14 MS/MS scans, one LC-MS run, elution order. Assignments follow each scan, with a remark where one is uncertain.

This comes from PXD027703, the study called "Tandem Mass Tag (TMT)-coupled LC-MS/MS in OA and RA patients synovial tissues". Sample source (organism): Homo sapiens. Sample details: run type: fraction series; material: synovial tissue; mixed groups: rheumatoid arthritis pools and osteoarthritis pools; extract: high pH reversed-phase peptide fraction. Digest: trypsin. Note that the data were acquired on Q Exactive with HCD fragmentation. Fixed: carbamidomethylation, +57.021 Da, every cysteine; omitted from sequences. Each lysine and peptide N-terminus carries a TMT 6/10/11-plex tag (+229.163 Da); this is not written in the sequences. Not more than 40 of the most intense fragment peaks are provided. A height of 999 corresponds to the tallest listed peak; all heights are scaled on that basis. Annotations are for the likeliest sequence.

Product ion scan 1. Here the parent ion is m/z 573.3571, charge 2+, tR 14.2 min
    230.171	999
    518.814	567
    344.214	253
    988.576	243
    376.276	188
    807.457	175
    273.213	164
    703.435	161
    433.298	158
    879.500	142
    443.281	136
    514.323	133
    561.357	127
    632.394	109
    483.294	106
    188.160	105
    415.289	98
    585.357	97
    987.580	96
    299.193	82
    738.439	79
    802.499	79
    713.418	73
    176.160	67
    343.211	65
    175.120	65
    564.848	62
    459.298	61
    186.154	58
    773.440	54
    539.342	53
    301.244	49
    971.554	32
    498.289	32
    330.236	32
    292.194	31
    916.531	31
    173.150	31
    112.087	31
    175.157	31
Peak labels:
m/z 230.171: tag ion
m/z 344.214: b1
m/z 376.276: y1
m/z 703.435: y5
m/z 433.298: y2
m/z 443.281: b2
m/z 514.323: b3
m/z 561.357: y3
m/z 632.394: y4
m/z 415.289: a2
m/z 585.357: b4
m/z 802.499: y6
m/z 713.418: b5
m/z 564.848: prec-NH3(2+)
Assignment: NVAAQGK
Chance of being right: 0.99

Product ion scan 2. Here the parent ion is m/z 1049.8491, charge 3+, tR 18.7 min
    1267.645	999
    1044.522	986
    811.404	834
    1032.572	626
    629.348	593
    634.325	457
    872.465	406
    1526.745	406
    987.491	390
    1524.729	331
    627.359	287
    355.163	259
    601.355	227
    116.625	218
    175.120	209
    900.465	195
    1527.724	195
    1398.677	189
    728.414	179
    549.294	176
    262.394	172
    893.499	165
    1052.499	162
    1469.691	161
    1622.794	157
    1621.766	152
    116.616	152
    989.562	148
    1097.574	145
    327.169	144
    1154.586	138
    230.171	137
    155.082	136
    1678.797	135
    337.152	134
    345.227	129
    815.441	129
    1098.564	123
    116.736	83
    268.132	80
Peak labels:
m/z 1267.645: y13
m/z 1044.522: b10
m/z 811.404: y17(2+)
m/z 629.348: b5
m/z 634.325: y13(2+)
m/z 872.465: y9
m/z 1526.745: b16
m/z 987.491: b9
m/z 1524.729: y16
m/z 627.359: y6
m/z 355.163: int. SGPP(ox)
m/z 601.355: a5
m/z 175.120: y1
m/z 900.465: b8
m/z 1398.677: b14
m/z 728.414: y7
m/z 549.294: y11(2+)
m/z 1052.499: y23(2+)
m/z 1469.691: b15
m/z 1097.574: y11
m/z 1154.586: y12
m/z 230.171: tag ion
m/z 155.082: int. GP
m/z 1678.797: y18
m/z 345.227: y3
m/z 815.441: y8
m/z 268.132: int. GPP(ox)
Assignment: GPTGSP(ox)GTSGPP(ox)GSAGPP(ox)GSP(ox)GPQGSTGPQGIR
Chance of being right: 0.65

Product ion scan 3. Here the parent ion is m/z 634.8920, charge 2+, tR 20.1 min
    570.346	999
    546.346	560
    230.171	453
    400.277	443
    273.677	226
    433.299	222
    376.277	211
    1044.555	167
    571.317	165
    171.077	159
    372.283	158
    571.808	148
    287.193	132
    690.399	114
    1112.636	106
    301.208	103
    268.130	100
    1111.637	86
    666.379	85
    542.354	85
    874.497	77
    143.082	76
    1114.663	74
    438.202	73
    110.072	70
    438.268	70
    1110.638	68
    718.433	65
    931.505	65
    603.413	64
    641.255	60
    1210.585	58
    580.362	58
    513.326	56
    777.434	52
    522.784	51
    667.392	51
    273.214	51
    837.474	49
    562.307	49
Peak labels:
m/z 230.171: tag ion
m/z 376.277: y1
m/z 301.208: b1
m/z 666.379: b4
m/z 110.072: imm(H)
m/z 438.268: b2
m/z 718.433: y4
m/z 273.214: a1
Assignment: AHLDNLK
Chance of being right: 0.70

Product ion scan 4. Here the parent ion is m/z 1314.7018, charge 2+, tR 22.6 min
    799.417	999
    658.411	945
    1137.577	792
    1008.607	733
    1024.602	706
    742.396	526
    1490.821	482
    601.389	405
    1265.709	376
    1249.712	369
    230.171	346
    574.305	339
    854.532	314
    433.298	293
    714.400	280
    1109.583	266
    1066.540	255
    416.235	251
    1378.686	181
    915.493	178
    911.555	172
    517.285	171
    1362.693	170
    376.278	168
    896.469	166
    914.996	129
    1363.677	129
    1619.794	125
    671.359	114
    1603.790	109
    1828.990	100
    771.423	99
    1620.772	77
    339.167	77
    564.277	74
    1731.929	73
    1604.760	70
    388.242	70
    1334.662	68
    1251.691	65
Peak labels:
m/z 799.417: b7
m/z 742.396: b6
m/z 230.171: tag ion
m/z 574.305: b4
m/z 714.400: a6
m/z 416.235: b2
m/z 517.285: b3
m/z 376.278: y1
m/z 671.359: b5
m/z 771.423: a7
m/z 388.242: a2
Assignment: GETGPAGRPGEVGPPGPPGPAGEK via the M+2 peak
Chance of being right: 0.65

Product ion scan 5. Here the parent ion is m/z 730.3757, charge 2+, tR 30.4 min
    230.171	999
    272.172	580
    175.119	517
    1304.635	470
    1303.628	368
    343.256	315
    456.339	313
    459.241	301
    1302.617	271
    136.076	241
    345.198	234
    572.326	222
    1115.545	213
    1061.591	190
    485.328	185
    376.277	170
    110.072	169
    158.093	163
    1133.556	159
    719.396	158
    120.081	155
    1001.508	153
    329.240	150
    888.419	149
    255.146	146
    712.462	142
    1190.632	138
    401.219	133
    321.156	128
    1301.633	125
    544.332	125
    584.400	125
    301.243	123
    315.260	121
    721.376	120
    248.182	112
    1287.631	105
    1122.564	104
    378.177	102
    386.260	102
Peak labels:
m/z 230.171: tag ion
m/z 175.119: y1
m/z 459.241: b2
m/z 136.076: imm(Y)
m/z 345.198: b1
m/z 572.326: b3
m/z 1115.545: y10
m/z 158.093: y1-NH3
m/z 719.396: b4
m/z 120.081: imm(F)
m/z 1001.508: y9
m/z 888.419: y8
m/z 321.156: y2-NH3
m/z 544.332: a3
m/z 721.376: prec-H2O(2+)
m/z 1122.564: b9
m/z 378.177: y3-NH3
Assignment: N(deam)NLFTSSAGYR
Chance of being right: 0.99

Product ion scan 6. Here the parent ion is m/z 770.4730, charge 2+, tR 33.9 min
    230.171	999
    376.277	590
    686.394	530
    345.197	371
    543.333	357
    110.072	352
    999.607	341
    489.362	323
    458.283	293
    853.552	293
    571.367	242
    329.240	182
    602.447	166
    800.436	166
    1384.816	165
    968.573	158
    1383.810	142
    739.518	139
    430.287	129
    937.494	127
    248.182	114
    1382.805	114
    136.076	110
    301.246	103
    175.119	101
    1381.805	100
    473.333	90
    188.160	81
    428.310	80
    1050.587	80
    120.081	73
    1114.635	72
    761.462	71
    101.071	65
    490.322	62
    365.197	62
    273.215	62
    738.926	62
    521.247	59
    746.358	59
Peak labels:
m/z 230.171: tag ion
m/z 376.277: y1
m/z 110.072: imm(H)
m/z 489.362: y2
m/z 458.283: b2
m/z 571.367: b3
m/z 968.573: y6
m/z 430.287: a2
m/z 1050.587: b7
m/z 761.462: prec-NH3(2+)
Assignment: LDIVHENLK via the M+1 peak
Chance of being right: 0.95

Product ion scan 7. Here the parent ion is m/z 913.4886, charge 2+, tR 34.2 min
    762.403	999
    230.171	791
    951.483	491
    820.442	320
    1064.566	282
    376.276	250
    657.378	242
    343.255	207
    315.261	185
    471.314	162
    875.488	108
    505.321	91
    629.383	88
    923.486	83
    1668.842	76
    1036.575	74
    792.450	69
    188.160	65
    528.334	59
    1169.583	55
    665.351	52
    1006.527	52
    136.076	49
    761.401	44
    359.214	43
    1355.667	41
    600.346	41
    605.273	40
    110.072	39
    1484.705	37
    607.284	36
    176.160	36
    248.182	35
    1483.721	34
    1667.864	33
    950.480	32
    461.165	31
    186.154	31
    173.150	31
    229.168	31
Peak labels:
m/z 762.403: y4
m/z 230.171: tag ion
m/z 951.483: b6
m/z 820.442: b5
m/z 1064.566: b7
m/z 376.276: y1
m/z 657.378: b4
m/z 343.255: b1
m/z 315.261: a1
m/z 471.314: b2
m/z 875.488: y5
m/z 505.321: y2
m/z 629.383: a4
m/z 923.486: a6
m/z 1036.575: a7
m/z 792.450: a5
m/z 528.334: b3
m/z 1169.583: y7
m/z 665.351: y3
m/z 1006.527: y6
m/z 136.076: imm(Y)
m/z 1355.667: y9
m/z 1483.721: y10
Assignment: IQGEYMIPCEK
Chance of being right: 0.99

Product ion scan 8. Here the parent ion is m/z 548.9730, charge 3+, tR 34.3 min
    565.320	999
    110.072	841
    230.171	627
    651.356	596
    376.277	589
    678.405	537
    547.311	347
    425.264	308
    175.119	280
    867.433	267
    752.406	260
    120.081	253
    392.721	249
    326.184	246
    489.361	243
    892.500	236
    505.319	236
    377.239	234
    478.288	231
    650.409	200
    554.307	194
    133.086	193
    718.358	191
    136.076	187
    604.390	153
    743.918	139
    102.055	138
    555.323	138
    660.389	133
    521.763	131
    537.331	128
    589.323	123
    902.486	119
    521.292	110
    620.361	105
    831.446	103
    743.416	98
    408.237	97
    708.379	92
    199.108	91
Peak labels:
m/z 565.320: b3
m/z 110.072: imm(H)
m/z 230.171: tag ion
m/z 651.356: y5
m/z 678.405: b4
m/z 547.311: b3-H2O
m/z 425.264: y3
m/z 175.119: y1
m/z 867.433: y7
m/z 752.406: y6
m/z 120.081: imm(F)
m/z 326.184: y5(2+)
m/z 892.500: b6
m/z 377.239: b1
m/z 478.288: b2
m/z 650.409: a4
m/z 554.307: y4
m/z 102.055: imm(E)
m/z 660.389: b4-H2O
m/z 408.237: y3-NH3
m/z 199.108: int. TP
Assignment: FTSIVDTPEHLR via the M+1 peak
Chance of being right: 0.99

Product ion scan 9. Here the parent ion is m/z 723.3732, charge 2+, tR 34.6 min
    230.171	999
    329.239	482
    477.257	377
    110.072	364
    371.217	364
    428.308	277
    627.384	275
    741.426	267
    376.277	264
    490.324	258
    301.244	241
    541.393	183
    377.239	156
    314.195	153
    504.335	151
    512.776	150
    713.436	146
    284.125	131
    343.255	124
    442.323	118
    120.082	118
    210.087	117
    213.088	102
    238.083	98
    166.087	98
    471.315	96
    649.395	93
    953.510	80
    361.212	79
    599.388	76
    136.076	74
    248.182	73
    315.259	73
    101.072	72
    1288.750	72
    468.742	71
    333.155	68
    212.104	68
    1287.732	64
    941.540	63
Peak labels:
m/z 230.171: tag ion
m/z 477.257: b6(2+)
m/z 110.072: imm(H)
m/z 627.384: b3
m/z 741.426: b4
m/z 490.324: b2
m/z 377.239: b1
m/z 512.776: b7(2+)
m/z 713.436: a4
m/z 284.125: int. PDA
m/z 120.082: imm(F)
m/z 166.087: y1
m/z 953.510: b6
m/z 599.388: a3
m/z 101.072: imm(Q)
m/z 468.742: b6-NH3(2+)
m/z 333.155: y3-H2O
Assignment: FLHNPDAAQGF
Chance of being right: 0.99

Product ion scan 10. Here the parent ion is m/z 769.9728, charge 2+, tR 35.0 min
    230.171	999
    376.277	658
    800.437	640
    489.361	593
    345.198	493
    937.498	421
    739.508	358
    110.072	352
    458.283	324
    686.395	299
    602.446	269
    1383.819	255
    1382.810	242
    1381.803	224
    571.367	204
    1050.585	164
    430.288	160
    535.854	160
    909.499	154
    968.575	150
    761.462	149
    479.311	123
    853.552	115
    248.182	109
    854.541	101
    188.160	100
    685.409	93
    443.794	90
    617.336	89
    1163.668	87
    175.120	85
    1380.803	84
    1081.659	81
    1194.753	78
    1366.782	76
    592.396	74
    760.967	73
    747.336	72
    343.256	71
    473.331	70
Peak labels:
m/z 230.171: tag ion
m/z 376.277: y1
m/z 800.437: b5
m/z 489.361: y2
m/z 345.198: b1
m/z 937.498: b6
m/z 739.508: y4
m/z 110.072: imm(H)
m/z 458.283: b2
m/z 602.446: y3
m/z 571.367: b3
m/z 1050.585: b7
m/z 430.288: a2
m/z 909.499: a6
m/z 968.575: y6
m/z 761.462: prec-NH3(2+)
m/z 685.409: b4
m/z 1163.668: b8
m/z 1081.659: y7
m/z 1194.753: y8
m/z 760.967: prec-H2O(2+)
Assignment: DLLNN(deam)HILK
Chance of being right: 0.65
Other contenders: DLLN(deam)NHILK, 0.35
The peaks do not settle the modification site.

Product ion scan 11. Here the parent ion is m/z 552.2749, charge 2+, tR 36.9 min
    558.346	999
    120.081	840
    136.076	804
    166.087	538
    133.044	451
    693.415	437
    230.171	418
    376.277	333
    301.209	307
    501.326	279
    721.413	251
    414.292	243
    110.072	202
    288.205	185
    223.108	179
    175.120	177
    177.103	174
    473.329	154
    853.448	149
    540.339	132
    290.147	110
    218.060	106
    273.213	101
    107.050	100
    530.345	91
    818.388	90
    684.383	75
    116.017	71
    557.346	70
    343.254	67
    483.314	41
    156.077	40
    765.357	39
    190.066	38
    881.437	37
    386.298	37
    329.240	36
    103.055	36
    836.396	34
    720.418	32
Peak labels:
m/z 558.346: b4
m/z 120.081: imm(F)
m/z 136.076: imm(Y)
m/z 166.087: y1
m/z 133.044: imm(C(cam))
m/z 693.415: a5
m/z 230.171: tag ion
m/z 301.209: b1
m/z 501.326: b3
m/z 721.413: b5
m/z 414.292: b2
m/z 223.108: y2
m/z 473.329: a3
m/z 853.448: a6
m/z 540.339: b4-H2O
m/z 218.060: int. CG
m/z 273.213: a1
m/z 483.314: b3-H2O
m/z 190.066: int. CG-CO
m/z 881.437: b6
m/z 386.298: a2
Assignment: ALSGYCGF
Chance of being right: 0.99

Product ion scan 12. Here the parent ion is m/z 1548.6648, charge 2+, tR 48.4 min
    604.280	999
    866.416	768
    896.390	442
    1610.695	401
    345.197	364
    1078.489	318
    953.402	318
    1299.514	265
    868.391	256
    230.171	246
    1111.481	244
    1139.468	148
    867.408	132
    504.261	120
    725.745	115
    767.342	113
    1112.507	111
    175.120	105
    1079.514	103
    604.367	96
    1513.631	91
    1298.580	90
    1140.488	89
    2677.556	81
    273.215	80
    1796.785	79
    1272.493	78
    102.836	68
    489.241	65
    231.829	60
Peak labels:
m/z 604.280: b4
m/z 866.416: y7
m/z 896.390: b6
m/z 1610.695: y15
m/z 345.197: b1
m/z 1078.489: y9
m/z 953.402: b7
m/z 1299.514: b9
m/z 868.391: a6
m/z 230.171: tag ion
m/z 1111.481: a8
m/z 1139.468: b8
m/z 504.261: y4
m/z 767.342: b5
m/z 175.120: y1
m/z 1298.580: y11
m/z 1796.785: y16
m/z 489.241: b3
Assignment: DGSDYEGWCWPGSAGYPDFTNPTMR via the M+1 peak
Chance of being right: 0.99

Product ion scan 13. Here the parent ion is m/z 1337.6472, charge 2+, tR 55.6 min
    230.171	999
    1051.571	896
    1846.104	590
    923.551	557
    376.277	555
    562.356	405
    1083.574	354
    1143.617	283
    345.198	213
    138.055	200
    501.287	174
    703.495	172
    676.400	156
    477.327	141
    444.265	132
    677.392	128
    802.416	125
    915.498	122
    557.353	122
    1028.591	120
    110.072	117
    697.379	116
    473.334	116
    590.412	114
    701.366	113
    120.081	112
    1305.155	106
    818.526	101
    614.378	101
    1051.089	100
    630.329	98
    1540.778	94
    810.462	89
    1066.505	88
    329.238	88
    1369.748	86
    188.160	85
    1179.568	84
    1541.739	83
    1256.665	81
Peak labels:
m/z 230.171: tag ion
m/z 376.277: y1
m/z 345.198: b1
m/z 676.400: y3
m/z 444.265: b2
m/z 557.353: b3
m/z 120.081: imm(F)
m/z 614.378: b4
Assignment: DVLGM(ox)AQDEMAQAFEDWNK via the M+2 peak
Chance of being right: 0.45
Other contenders: DVLGMAQDEM(ox)AQAFEDWNK via the M+2 peak, 0.35
The peaks do not settle the modification site.

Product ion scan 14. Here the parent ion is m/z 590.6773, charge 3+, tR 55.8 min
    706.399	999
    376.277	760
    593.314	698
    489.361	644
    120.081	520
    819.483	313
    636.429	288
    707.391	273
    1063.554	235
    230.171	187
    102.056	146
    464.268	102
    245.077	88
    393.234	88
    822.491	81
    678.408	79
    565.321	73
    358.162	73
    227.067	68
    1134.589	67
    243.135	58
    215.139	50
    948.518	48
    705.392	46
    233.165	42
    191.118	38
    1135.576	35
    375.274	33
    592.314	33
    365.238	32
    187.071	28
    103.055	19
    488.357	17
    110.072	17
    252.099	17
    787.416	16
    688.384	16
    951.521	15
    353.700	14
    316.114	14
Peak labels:
m/z 706.399: b4
m/z 376.277: y1
m/z 593.314: b3
m/z 489.361: y2
m/z 120.081: imm(F)
m/z 819.483: b5
m/z 636.429: y3
m/z 1063.554: b7
m/z 230.171: tag ion
m/z 102.056: imm(E)
m/z 464.268: b2
m/z 245.077: int. ED
m/z 393.234: b1
m/z 822.491: y5
m/z 678.408: a4
m/z 565.321: a3
m/z 358.162: int. LED
m/z 227.067: int. ED-H2O
m/z 1134.589: b8
m/z 243.135: int. EL
m/z 215.139: int. EL-CO
m/z 948.518: b6
m/z 365.238: a1
m/z 187.071: int. DA
m/z 688.384: b4-H2O
m/z 316.114: int. EDA
Assignment: YAELLEDAFLK
Chance of being right: 0.99